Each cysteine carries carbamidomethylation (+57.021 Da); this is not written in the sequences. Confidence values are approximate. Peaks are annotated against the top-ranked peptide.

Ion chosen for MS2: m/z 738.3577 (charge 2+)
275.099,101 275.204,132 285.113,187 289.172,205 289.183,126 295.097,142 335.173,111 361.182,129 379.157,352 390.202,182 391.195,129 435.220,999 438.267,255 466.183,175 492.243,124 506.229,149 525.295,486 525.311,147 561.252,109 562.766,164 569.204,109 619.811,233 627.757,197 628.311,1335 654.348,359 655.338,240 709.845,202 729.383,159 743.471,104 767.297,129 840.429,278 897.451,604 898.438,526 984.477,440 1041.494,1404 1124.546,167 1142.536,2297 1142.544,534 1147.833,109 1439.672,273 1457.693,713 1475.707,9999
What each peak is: 275.204 y2 +KK; 438.267 y3 +Y; 525.295 y4 +S; 654.348 y5 +E; 840.429 y6 +W; 897.451 y7 +G; 984.477 y8 +S; 1041.494 y9 +G; 1142.544 y10 +T; 628.311 y11++ +I; 709.845 y12++ +Y; 435.220 b4; 492.243 b5 +G; 1124.546 y10-H2O; 562.766 y10-H2O++; 619.811 y11-NH3++; 1475.707 prec
Call: GYITGSGWESYKK (99%)
Formula: C68H98N16O21
Share of listed intensity explained: 71%
Bond coverage: 11 of 12
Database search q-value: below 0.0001

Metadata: The proteins were cleaved with trypsin.